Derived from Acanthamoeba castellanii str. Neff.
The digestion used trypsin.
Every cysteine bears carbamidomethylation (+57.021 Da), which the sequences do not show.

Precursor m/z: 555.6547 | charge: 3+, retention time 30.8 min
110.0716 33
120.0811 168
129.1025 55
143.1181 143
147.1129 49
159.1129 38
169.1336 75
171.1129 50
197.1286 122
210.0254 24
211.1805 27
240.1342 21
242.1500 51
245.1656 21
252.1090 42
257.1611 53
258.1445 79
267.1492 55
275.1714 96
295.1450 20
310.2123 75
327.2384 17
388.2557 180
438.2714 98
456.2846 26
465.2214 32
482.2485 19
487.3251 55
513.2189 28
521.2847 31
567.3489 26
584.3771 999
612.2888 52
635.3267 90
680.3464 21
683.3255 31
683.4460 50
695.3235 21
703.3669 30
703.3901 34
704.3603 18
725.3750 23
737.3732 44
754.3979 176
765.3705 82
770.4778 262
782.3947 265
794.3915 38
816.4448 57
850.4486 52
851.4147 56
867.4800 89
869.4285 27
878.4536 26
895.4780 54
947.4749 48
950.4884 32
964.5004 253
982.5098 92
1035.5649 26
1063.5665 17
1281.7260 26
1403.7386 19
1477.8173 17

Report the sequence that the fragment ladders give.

The neutral mass calculated from the precursor m/z 555.6547 and charge 3+ is 1663.942 Da.

y ladder, starting at 19.018 for water plus a proton, read from the C-terminus:
y1 147.1129: +128.0951 = K
y2 275.1714: +128.0585 = Q
y3 388.2557: +113.0843 = L/I
y4 487.3251: +99.0694 = V
y5 584.3771: +97.0520 = P
y6 683.4460: +99.0689 = V
y7 770.4778: +87.0318 = S
y? 1281.7260: +511.2482 = an open gap
Step from the final y ion to the whole peptide (MH+): 383.22 = an open gap

b ladder from the N-terminus, baseline proton = 1.007:
b2 171.1129: +170.1056 = a gap, perhaps A + V, or G + L/I
b? 521.2847: +350.1718 = an open gap
b? 635.3267: +114.0420 = N
b? 782.3947: +147.0680 = F
b? 895.4780: +113.0833 = L/I
b? 982.5098: +87.0318 = S

From b 171.1129, y 1281.7260 and the neutral mass: 213.12 = a gap, perhaps G + R, or N + V
From b 521.2847, y 1281.7260 and the neutral mass: 137.05 = H

So far the sequence reads [170.1056][213.12]HNFLSVPVLQK, with masses in place of the unread parts. Leu and Ile weigh the same, so both are written L.

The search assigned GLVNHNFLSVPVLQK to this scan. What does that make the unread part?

GL accounts for the 170.1056 gap (calc. 170.106).
VN accounts for the 213.12 gap (calc. 213.111).
Its calculated mass is 1663.941 Da, and the precursor gives 1663.942.

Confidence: secure
Ion assignments: 110.0716 immonium H; 120.0811 immonium F; 129.1025 y1-H2O; 143.1181 a2; 147.1129 y1; 169.1336 int VP-CO; 171.1129 b2; 197.1286 int VP; 242.1500 int LQ; 252.1090 int NH; 257.1611 y2-H2O; 258.1445 y2-NH3; 275.1714 y2; 310.2123 int PVL; 388.2557 y3; 438.2714 int PVLQ; 465.2214 int VNHN; 487.3251 y4; 513.2189 int NHNF; 521.2847 b5; 567.3489 y5-NH3; 584.3771 y5; 635.3267 b6; 683.4460 y6; 754.3979 a7; 765.3705 b7-NH3; 770.4778 y7; 782.3947 b7; 867.4800 a8; 878.4536 b8-NH3; 895.4780 b8; 964.5004 b9-H2O; 982.5098 b9; 1063.5665 b10-H2O; 1281.7260 y11; 1477.8173 y13-NH3